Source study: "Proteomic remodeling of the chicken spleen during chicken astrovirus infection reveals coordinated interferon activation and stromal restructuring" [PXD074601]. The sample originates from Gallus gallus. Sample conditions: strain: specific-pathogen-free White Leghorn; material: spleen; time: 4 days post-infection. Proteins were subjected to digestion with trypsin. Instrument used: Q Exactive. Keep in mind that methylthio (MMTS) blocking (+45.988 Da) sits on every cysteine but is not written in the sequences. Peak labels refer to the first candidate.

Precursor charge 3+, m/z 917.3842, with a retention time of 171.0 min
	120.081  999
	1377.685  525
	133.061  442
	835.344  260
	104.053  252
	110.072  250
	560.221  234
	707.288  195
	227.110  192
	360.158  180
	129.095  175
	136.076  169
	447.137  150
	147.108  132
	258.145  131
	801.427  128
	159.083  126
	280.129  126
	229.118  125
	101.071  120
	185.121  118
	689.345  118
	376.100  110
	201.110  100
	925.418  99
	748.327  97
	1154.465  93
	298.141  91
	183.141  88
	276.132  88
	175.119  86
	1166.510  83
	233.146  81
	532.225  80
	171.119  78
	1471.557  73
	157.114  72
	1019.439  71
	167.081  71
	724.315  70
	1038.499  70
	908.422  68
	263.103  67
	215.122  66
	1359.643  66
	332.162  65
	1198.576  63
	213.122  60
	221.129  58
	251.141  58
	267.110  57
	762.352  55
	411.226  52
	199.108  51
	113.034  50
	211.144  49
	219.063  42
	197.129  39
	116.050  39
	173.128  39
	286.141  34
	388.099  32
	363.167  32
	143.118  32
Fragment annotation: {"101.07": "imm(Q)", "104.05": "imm(M)", "110.07": "imm(H)", "120.08": "imm(F)", "133.06": "y1", "219.06": "a2", "263.10": "y2-NH3", "267.11": "internal HE", "276.13": "internal FQ", "280.13": "y2", "298.14": "internal PEA", "332.16": "internal PSF", "363.17": "y3-H2O", "376.10": "b3", "411.23": "internal PEAL", "447.14": "b4", "532.23": "a5", "560.22": "b5", "707.29": "b6", "748.33": "y6", "835.34": "b7", "1019.44": "b9", "1154.47": "y10", "1166.51": "b10", "1471.56": "y13"}
Best match: CPEALFQPSFLGMESCGIHETTFN [50%]; else CPEAIFQPSFLGMESCGIHETTFN [50%]
Neutral mass: 2749.131 Da